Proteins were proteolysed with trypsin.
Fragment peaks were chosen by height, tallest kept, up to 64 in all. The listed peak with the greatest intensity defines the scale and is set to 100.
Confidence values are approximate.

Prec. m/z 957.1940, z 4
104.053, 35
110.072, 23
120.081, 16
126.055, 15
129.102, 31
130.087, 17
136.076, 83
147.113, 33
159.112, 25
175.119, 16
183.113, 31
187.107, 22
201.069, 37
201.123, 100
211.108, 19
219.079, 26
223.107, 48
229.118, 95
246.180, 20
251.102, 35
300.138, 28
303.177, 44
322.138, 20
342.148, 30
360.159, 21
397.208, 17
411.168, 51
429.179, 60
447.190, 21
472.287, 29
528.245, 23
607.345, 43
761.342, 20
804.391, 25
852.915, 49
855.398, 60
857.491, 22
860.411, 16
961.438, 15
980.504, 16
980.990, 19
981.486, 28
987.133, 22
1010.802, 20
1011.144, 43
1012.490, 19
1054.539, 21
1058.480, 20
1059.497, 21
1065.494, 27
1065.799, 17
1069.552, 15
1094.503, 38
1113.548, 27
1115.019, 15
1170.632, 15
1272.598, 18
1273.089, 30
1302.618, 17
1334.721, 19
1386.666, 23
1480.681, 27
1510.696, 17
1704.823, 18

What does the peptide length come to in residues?
Its length is 32 residues.

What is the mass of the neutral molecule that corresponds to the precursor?
First m/z − 1.00728, then × 4: 3824.747 Da.

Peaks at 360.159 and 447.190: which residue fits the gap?
The match is serine (S): gap 87.031, residue mass 87.032.

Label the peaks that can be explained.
{"imm M": 104.053, "imm H": 110.072, "imm F": 120.081, "y1-18": 129.102, "y1-17": 130.087, "imm Y": 136.076, "y1": 147.113, "internal SV-28": 159.112, "internal SV": 187.107, "internal MS-18": 201.069, "a2": 201.123, "b2-18": 211.108, "internal MS": 219.079, "internal SY-28": 223.107, "b2": 229.118, "y2": 246.180, "internal SY": 251.102, "internal SYA": 322.138, "b3-18": 342.148, "b3": 360.159, "b4-18": 429.179, "b4": 447.190, "b5-18": 528.245, "y5": 607.345, "y13^2": 804.391, "y14^2": 852.915, "y16^2": 961.438, "y24^3": 987.133, "y25^3": 1010.802, "y25^3 M+1": 1011.144, "y8": 1012.490, "y17^2": 1058.480, "y9": 1113.548, "y18^2": 1115.019, "y20^2": 1272.598, "y20^2 M+1": 1273.089, "y12": 1510.696, "y14": 1704.823}

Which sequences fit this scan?
EVMSVSYASTNLEWLH[Carbamidomethyl]GC[Carbamidomethyl]PPPYHTFEEPTYVK (high, 90%)

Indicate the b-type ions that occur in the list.
b2, b3 and b4.